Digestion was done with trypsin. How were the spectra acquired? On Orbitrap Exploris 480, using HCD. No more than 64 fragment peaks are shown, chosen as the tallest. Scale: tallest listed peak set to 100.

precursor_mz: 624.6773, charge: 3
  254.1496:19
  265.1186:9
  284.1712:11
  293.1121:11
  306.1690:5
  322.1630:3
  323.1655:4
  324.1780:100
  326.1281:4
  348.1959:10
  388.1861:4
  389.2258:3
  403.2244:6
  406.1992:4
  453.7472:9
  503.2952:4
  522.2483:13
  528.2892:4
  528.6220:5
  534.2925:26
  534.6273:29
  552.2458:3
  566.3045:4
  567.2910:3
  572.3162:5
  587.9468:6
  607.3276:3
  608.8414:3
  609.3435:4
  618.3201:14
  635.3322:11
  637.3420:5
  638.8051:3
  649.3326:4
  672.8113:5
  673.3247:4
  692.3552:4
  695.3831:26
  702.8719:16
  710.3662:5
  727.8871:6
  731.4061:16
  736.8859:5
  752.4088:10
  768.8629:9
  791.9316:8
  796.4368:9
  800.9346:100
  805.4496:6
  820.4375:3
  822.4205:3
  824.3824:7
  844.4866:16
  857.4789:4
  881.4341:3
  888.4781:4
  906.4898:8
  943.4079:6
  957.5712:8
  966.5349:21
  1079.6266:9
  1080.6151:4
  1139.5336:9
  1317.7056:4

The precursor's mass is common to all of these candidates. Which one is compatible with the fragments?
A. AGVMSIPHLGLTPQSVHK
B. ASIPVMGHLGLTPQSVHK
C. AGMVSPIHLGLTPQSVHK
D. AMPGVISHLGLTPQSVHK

B.

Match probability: 0.99
What each peak is: 254.1496 b3-H2O; 284.1712 y2; 326.1281 MGH internal; 348.1959 y6++; 453.7472 b9++; 522.2483 PVMGH internal; 534.2925 y15+++; 534.6273 y15+++ isotope; 608.8414 y11++; 609.3435 y11++ isotope; 635.3322 PVMGHL internal; 695.3831 y6; 702.8719 y13++; 736.8859 b15-NH3++; 752.4088 y14++; 791.9316 y15-H2O++; 796.4368 y7; 800.9346 y15++; 857.4789 y16++; 888.4781 b9-H2O; 906.4898 b9; 966.5349 y9; 1079.6266 y10